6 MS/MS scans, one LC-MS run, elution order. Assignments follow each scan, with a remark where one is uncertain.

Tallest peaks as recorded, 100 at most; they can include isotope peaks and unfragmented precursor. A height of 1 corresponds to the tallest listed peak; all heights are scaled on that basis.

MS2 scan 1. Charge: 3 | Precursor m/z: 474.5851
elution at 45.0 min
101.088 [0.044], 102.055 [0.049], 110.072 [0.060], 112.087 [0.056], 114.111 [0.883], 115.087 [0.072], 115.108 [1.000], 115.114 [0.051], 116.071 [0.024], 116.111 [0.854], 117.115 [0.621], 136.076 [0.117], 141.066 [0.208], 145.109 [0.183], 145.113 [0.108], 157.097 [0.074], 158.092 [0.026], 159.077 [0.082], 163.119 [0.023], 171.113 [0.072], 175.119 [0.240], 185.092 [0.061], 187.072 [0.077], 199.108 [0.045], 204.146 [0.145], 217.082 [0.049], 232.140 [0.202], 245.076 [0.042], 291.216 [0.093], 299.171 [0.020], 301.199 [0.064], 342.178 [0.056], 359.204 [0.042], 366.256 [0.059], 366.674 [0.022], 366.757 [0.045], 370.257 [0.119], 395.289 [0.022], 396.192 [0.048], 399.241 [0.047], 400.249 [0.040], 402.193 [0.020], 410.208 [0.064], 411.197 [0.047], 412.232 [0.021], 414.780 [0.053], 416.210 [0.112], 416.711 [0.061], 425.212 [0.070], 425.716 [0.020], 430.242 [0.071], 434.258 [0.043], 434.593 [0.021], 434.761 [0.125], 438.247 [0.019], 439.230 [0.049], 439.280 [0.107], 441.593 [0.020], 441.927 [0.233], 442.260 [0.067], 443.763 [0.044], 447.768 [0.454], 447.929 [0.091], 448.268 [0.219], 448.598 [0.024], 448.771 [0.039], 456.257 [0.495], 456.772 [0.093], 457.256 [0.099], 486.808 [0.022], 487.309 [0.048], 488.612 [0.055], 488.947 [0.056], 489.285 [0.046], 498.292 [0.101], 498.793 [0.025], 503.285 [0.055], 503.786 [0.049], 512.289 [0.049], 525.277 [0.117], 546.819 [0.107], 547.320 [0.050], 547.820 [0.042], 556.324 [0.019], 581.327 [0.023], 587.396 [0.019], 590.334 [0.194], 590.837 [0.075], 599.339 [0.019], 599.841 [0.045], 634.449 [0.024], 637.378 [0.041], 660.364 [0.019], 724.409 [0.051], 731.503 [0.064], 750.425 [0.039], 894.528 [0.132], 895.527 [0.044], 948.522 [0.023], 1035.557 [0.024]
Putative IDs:
- [iTRAQ4plex]-SPTPK[iTRAQ4plex]S[Phospho]PPSR 99%
What each peak is: y1 = 175.12, y3 = 359.20, y4 = 456.26, b1 = 232.14, b3 = 430.24, y1-NH3 = 158.09, y3-NH3 = 342.18, y4-H2O = 438.25, y4-NH3 = 439.23, y5-H3PO4 = 525.28, y6-H3PO4²⁺ = 399.24, y7-H3PO4 = 894.53, y7-H3PO4²⁺ = 447.77, y8-H3PO4²⁺ = 498.29, y9-H3PO4²⁺ = 546.82, b3-H2O = 412.23, b6-H3PO4²⁺ = 434.76, a1 = 204.15, a2 = 301.20, prec-H3PO4³⁺ = 441.93, internal-PS-CO = 157.10, internal-PT-CO = 171.11, internal-PS = 185.09, internal-PT = 199.11, internal-PK[iTRAQ4plex] = 370.26, immonium R-NH3 = 112.09, tag ion = 145.11, reporter ion = 114.11, reporter ion = 115.11, reporter ion = 115.11, reporter ion = 116.11, reporter ion = 117.12, prec-H3PO4³⁺ iso1 = 442.26, y7-H3PO4²⁺ iso1 = 448.27, y7-H3PO4²⁺ iso2 = 448.77, y4 iso1 = 457.26, y8-H3PO4²⁺ iso1 = 498.79, y9-H3PO4²⁺ iso1 = 547.32, y9-H3PO4²⁺ iso2 = 547.82, y7-H3PO4 iso1 = 895.53

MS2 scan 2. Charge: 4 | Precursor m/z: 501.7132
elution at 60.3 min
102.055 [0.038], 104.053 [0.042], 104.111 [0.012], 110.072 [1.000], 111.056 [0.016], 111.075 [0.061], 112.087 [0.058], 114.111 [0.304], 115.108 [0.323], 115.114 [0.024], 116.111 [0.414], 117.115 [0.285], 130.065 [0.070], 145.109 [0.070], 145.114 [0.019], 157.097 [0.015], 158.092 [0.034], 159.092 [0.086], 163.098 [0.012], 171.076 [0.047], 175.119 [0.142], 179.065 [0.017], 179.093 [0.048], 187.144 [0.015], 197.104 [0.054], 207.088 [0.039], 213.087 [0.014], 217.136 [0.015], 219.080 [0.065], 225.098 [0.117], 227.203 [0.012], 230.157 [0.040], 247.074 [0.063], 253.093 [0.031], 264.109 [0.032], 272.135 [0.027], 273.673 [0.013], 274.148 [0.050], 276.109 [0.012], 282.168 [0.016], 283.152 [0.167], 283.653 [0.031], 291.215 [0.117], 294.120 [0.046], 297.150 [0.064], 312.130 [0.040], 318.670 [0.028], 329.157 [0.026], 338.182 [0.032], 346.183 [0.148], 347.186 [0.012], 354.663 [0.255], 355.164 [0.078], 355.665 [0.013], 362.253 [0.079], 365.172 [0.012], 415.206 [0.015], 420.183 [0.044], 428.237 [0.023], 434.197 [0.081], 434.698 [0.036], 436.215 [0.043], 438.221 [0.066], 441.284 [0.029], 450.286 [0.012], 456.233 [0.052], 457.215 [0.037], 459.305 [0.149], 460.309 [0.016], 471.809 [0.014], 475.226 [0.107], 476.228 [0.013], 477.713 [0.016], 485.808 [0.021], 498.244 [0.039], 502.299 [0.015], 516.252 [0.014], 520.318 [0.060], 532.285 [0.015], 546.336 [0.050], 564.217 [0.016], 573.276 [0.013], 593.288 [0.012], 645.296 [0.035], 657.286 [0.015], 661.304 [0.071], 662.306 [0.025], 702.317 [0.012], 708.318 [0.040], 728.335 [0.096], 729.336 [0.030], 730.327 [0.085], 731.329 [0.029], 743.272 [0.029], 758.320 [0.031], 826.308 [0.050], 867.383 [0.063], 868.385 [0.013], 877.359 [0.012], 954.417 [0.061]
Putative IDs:
- [iTRAQ4plex]-HSSHDMLSHS[Phospho]WEGNR 65%
- [iTRAQ4plex]-HSSHDMLS[Phospho]HSWEGNR 30%
What each peak is, taking the likeliest candidate: y1 = 175.12, y3 = 346.18, y4 = 475.23, y5 = 661.30, b1 = 282.17, b3 = 456.23, b4 = 593.29, b4²⁺ = 297.15, b5 = 708.32, b5²⁺ = 354.66, b6²⁺ = 420.18, y1-NH3 = 158.09, y2-NH3 = 272.14, y3-NH3 = 329.16, y4-H2O = 457.22, y6-H3PO4 = 730.33, y7-H3PO4 = 867.38, y7-H3PO4²⁺ = 434.20, y8-H3PO4 = 954.42, y8-H3PO4²⁺ = 477.71, y11-H3PO4²⁺ = 657.29, b3-H2O = 438.22, a3 = 428.24, internal-SH-CO = 197.10, internal-SH-H2O = 207.09, internal-DM-CO = 219.08, internal-SH = 225.10, internal-DM = 247.07, internal-HD = 253.09, internal-SSH-H2O = 294.12, internal-SSH = 312.13, internal-LSH = 338.18, immonium E = 102.06, immonium M = 104.05, immonium H = 110.07, immonium R-NH3 = 112.09, immonium W = 159.09, tag ion = 145.11, reporter ion = 114.11, reporter ion = 115.11, reporter ion = 115.11, reporter ion = 116.11, reporter ion = 117.12, immonium H iso1 = 111.08, y3 iso1 = 347.19, b5²⁺ iso1 = 355.16, b5²⁺ iso2 = 355.67, y7-H3PO4²⁺ iso1 = 434.70, y4 iso1 = 476.23, y5 iso1 = 662.31, y6-H3PO4 iso1 = 731.33, y7-H3PO4 iso1 = 868.39

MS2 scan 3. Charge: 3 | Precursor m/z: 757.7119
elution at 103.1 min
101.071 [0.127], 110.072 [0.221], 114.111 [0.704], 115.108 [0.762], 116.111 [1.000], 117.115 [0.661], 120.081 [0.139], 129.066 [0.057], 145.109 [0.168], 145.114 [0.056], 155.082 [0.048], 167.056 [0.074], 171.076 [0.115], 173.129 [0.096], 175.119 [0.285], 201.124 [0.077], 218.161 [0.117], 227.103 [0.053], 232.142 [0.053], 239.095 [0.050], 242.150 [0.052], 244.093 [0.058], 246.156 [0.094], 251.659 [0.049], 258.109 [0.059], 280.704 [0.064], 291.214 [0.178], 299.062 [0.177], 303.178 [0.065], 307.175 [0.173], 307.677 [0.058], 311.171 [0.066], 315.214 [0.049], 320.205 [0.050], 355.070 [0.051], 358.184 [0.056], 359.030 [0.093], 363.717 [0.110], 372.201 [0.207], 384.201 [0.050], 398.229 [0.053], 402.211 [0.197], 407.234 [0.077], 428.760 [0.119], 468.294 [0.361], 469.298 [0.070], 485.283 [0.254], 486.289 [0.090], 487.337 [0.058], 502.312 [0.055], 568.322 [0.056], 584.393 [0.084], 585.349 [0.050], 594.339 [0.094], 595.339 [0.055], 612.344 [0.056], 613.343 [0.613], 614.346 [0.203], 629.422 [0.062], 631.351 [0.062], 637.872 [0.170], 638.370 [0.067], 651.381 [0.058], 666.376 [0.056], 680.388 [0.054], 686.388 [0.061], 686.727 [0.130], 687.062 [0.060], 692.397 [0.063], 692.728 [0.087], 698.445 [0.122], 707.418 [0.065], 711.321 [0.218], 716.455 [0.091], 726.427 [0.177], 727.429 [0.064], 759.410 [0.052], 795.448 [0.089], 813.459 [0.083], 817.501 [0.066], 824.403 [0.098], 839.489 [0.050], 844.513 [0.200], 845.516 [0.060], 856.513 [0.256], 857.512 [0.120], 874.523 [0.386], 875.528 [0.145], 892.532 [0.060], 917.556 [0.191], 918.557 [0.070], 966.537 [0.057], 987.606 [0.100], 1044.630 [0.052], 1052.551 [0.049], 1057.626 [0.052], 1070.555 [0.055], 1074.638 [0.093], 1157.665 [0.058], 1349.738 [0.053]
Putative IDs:
- [iTRAQ4plex]-TGS[Phospho]LQLSSTSIGTSS[Phospho]LK[iTRAQ4plex]R 95%
What each peak is: y1 = 175.12, y3²⁺ = 280.70, b1 = 246.16, b2 = 303.18, b5 = 711.32, b6 = 824.40, y4-H3PO4 = 629.42, y4-H3PO4²⁺ = 315.21, y5-H3PO4 = 716.46, y6-H3PO4 = 817.50, y7-H3PO4 = 874.52, y8-H3PO4 = 987.61, y9-H3PO4 = 1074.64, b3-H3PO4 = 372.20, b4-H3PO4 = 485.28, b5-H3PO4 = 613.34, b6-H3PO4 = 726.43, b7-H3PO4 = 813.46, a1 = 218.16, immonium Q = 101.07, tag ion = 145.11, reporter ion = 114.11, reporter ion = 115.11, reporter ion = 116.11, reporter ion = 117.12, b4-H3PO4 iso1 = 486.29, b5-H3PO4 iso1 = 614.35, b6-H3PO4 iso1 = 727.43, y7-H3PO4 iso1 = 875.53

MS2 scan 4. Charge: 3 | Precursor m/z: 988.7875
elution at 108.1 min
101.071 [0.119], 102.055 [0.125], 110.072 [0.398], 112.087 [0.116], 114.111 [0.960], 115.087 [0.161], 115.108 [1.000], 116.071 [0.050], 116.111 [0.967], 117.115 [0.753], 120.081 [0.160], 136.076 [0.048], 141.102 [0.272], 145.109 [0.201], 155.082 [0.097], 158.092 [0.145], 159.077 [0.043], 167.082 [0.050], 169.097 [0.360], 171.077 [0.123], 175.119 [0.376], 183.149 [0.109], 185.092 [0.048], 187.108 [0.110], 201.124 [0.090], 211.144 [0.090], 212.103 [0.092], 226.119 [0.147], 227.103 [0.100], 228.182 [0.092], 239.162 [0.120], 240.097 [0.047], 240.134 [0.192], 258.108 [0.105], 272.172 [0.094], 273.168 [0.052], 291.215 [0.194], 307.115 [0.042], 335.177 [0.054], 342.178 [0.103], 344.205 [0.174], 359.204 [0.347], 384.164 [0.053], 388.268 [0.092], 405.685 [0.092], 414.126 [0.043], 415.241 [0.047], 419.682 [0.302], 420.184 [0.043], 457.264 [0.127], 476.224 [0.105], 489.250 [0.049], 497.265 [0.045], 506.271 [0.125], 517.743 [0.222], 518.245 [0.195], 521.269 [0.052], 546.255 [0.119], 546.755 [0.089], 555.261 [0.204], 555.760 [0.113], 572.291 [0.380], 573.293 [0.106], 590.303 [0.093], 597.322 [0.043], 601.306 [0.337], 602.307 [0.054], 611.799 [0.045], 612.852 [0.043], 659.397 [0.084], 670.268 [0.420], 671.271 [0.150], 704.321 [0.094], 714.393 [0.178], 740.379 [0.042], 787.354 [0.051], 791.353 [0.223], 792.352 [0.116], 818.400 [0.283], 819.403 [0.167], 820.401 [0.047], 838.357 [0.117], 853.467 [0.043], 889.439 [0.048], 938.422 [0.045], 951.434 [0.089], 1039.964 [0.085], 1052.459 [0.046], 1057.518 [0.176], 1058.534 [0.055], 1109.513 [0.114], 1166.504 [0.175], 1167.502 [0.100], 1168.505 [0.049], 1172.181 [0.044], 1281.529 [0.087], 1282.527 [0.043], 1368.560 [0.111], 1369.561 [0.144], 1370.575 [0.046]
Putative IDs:
- [iTRAQ4plex]-RS[Phospho]SDPALTGLSTSVSDNNFSSEEPSR 50%
- [iTRAQ4plex]-RSS[Phospho]DPALTGLSTSVSDNNFSSEEPSR 45%
What each peak is, taking the likeliest candidate: y1 = 175.12, y3 = 359.20, y6 = 704.32, y7 = 791.35, y8 = 938.42, y9 = 1052.46, y10 = 1166.50, y11 = 1281.53, y12 = 1368.56, b4 = 670.27, b5²⁺ = 384.16, b6 = 838.36, b6²⁺ = 419.68, b7 = 951.43, b7²⁺ = 476.22, b9 = 1109.51, b9²⁺ = 555.26, b10²⁺ = 611.80, y1-NH3 = 158.09, y3-NH3 = 342.18, b3-H3PO4 = 457.26, b4-H3PO4 = 572.29, b5-H3PO4²⁺ = 335.18, b6-H3PO4 = 740.38, b7-H3PO4 = 853.47, b8-H2O²⁺ = 517.74, b9-H3PO4²⁺ = 506.27, b9-H2O²⁺ = 546.26, internal-PA-CO = 141.10, internal-TG = 159.08, internal-PS-H2O = 167.08, internal-PA = 169.10, internal-PS = 185.09, internal-SV = 187.11, internal-LS = 201.12, internal-EP = 227.10, immonium E = 102.06, immonium R-NH3 = 112.09, immonium F = 120.08, tag ion = 145.11, reporter ion = 114.11, reporter ion = 115.11, reporter ion = 116.11, reporter ion = 117.12, b6²⁺ iso1 = 420.18, b8-H2O²⁺ iso1 = 518.25, b9-H2O²⁺ iso1 = 546.76, b9²⁺ iso1 = 555.76, b4-H3PO4 iso1 = 573.29, b4 iso1 = 671.27, y7 iso1 = 792.35, y10 iso1 = 1167.50, y10 iso2 = 1168.51, y11 iso1 = 1282.53, y12 iso1 = 1369.56, y12 iso2 = 1370.58

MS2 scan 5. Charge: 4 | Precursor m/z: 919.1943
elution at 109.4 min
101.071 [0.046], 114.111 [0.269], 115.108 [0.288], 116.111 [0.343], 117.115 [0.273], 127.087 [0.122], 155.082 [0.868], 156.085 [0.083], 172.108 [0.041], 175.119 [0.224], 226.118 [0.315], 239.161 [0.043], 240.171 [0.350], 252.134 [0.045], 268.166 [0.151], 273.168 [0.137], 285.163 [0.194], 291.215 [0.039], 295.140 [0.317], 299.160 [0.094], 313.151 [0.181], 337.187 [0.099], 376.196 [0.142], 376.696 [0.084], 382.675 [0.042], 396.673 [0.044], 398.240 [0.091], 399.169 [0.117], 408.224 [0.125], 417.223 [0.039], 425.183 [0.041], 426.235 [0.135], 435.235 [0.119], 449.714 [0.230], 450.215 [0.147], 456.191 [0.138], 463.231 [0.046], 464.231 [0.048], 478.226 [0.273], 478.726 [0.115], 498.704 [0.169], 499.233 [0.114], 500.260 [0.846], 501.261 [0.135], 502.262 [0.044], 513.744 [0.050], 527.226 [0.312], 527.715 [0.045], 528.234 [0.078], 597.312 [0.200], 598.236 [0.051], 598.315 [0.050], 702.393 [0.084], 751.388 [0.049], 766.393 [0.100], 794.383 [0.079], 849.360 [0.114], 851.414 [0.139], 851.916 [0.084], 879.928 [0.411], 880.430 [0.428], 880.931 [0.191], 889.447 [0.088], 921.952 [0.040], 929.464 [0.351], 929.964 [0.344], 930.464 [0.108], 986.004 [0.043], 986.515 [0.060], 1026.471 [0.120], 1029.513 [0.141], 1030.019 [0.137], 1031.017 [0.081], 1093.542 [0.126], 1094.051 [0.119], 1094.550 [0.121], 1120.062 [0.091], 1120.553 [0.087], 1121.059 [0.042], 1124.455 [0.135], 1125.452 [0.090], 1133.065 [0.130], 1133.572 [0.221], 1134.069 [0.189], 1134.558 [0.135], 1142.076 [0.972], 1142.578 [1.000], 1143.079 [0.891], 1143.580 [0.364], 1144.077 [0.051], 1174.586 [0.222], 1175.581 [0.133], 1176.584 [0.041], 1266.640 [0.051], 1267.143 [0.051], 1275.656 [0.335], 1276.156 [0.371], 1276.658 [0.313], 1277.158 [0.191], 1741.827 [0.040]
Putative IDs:
- [iTRAQ4plex]-QSGT[Phospho]PPGM[Oxidation]GAPGIPGASIVGGAGGREPSTTSGGGQLNR 95%
What each peak is: y1 = 175.12, y9 = 889.45, y12 = 1174.59, y18²⁺ = 851.41, y19²⁺ = 879.93, y20²⁺ = 929.46, y21²⁺ = 986.00, y22²⁺ = 1029.51, y24²⁺ = 1093.54, y25²⁺ = 1142.08, y28²⁺ = 1275.66, b1 = 273.17, b3 = 417.22, b4 = 598.24, b7 = 849.36, b10 = 1124.46, y19-NH3 = 1741.83, y25-H2O²⁺ = 1133.07, y25-NH3²⁺ = 1133.57, y28-H2O²⁺ = 1266.64, b4-H3PO4 = 500.26, b5-H3PO4 = 597.31, b7-H3PO4 = 751.39, b10-H3PO4 = 1026.47, internal-PG-CO = 127.09, internal-PG = 155.08, internal-GAP = 226.12, internal-PPG = 252.13, internal-PGI = 268.17, internal-PGAS = 313.15, internal-PPGM[Oxidation] = 399.17, internal-PGASI = 426.24, internal-PPGM[Oxidation]G = 456.19, internal-PPGM[Oxidation]GA = 527.23, immonium Q = 101.07, reporter ion = 114.11, reporter ion = 115.11, reporter ion = 116.11, reporter ion = 117.12, internal-PG iso1 = 156.09, b4-H3PO4 iso1 = 501.26, b4-H3PO4 iso2 = 502.26, internal-PPGM[Oxidation]GA iso1 = 528.23, b5-H3PO4 iso1 = 598.32, y18²⁺ iso1 = 851.92, y19²⁺ iso1 = 880.43, y19²⁺ iso2 = 880.93, y20²⁺ iso1 = 929.96, y20²⁺ iso2 = 930.46, y22²⁺ iso1 = 1030.02, y24²⁺ iso1 = 1094.05, y24²⁺ iso2 = 1094.55, b10 iso1 = 1125.45, y25-NH3²⁺ iso1 = 1134.07, y25²⁺ iso1 = 1142.58, y25²⁺ iso2 = 1143.08, y25²⁺ iso3 = 1143.58, y12 iso1 = 1175.58, y12 iso2 = 1176.58, y28-H2O²⁺ iso1 = 1267.14, y28²⁺ iso1 = 1276.16, y28²⁺ iso2 = 1276.66, y28²⁺ iso3 = 1277.16

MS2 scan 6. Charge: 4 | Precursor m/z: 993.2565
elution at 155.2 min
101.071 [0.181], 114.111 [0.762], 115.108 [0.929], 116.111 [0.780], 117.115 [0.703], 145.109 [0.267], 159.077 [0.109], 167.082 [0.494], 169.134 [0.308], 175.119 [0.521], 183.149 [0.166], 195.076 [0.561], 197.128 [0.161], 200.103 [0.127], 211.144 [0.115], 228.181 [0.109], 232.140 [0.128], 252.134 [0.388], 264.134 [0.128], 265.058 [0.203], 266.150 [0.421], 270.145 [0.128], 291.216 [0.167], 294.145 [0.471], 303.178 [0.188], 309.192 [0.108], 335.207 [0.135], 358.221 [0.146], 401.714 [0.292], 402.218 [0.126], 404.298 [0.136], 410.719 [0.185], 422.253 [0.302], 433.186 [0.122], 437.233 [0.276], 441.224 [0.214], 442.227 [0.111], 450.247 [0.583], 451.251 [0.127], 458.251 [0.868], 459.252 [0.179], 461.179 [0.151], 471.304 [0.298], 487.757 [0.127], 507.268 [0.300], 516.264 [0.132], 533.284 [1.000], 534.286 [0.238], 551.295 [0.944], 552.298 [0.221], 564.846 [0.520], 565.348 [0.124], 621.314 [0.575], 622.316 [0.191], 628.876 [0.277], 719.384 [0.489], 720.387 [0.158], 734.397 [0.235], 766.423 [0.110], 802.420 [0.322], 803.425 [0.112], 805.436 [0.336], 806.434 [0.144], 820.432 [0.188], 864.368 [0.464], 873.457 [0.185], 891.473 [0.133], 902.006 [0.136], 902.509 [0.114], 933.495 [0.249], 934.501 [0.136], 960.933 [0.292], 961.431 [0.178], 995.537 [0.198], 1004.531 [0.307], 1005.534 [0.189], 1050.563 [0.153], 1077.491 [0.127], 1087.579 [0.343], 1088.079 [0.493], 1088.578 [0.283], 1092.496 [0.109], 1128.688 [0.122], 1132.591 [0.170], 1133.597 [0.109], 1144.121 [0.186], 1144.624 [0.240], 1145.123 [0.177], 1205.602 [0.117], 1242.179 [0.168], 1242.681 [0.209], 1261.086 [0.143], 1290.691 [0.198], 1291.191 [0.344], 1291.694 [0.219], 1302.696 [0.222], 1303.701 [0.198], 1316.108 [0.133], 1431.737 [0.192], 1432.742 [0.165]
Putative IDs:
- [iTRAQ4plex]-SAFTPATAT[Phospho]GSSPSPVLGQGEK[iTRAQ4plex]VEGLQAQALYPWR 60%
- [iTRAQ4plex]-SAFTPATATGSS[Phospho]PSPVLGQGEK[iTRAQ4plex]VEGLQAQALYPWR 15%
- [iTRAQ4plex]-SAFTPATATGSSPS[Phospho]PVLGQGEK[iTRAQ4plex]VEGLQAQALYPWR 10%
- [iTRAQ4plex]-SAFTPATATGS[Phospho]SPSPVLGQGEK[iTRAQ4plex]VEGLQAQALYPWR 10%
What each peak is, taking the likeliest candidate: y1 = 175.12, y3 = 458.25, y4 = 621.31, y5 = 734.40, y6 = 805.44, y7 = 933.50, y8 = 1004.53, y9 = 1132.59, y11 = 1302.70, y12 = 1431.74, y14²⁺ = 902.01, y18²⁺ = 1087.58, y19²⁺ = 1144.12, y21²⁺ = 1242.18, b1 = 232.14, b2 = 303.18, b3 = 450.25, b4 = 551.30, b6 = 719.38, b7 = 820.43, b8 = 891.47, y3-NH3 = 441.22, y17-NH3²⁺ = 1050.56, b4-H2O = 533.28, b7-H2O = 802.42, b8-H2O = 873.46, b12-H3PO4 = 1205.60, a3 = 422.25, internal-PV-CO = 169.13, internal-PV = 197.13, internal-QA = 200.10, internal-TPA-H2O = 252.13, internal-TPA = 270.15, immonium Q = 101.07, tag ion = 145.11, reporter ion = 114.11, reporter ion = 115.11, reporter ion = 116.11, reporter ion = 117.12, y3-NH3 iso1 = 442.23, b3 iso1 = 451.25, y3 iso1 = 459.25, b4-H2O iso1 = 534.29, b4 iso1 = 552.30, y4 iso1 = 622.32, b6 iso1 = 720.39, b7-H2O iso1 = 803.43, y6 iso1 = 806.43, y14²⁺ iso1 = 902.51, y7 iso1 = 934.50, y8 iso1 = 1005.53, y18²⁺ iso1 = 1088.08, y18²⁺ iso2 = 1088.58, y9 iso1 = 1133.60, y19²⁺ iso1 = 1144.62, y19²⁺ iso2 = 1145.12, y21²⁺ iso1 = 1242.68, y11 iso1 = 1303.70, y12 iso1 = 1432.74

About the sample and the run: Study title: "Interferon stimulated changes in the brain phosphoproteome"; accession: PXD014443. The sample originates from Mus musculus. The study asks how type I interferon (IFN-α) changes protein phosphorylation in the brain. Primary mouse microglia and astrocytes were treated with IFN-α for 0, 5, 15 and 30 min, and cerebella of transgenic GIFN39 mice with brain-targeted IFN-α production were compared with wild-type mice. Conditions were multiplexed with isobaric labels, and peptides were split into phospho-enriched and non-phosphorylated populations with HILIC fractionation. Proteins were cut into peptides with trypsin. The data come from Q Exactive.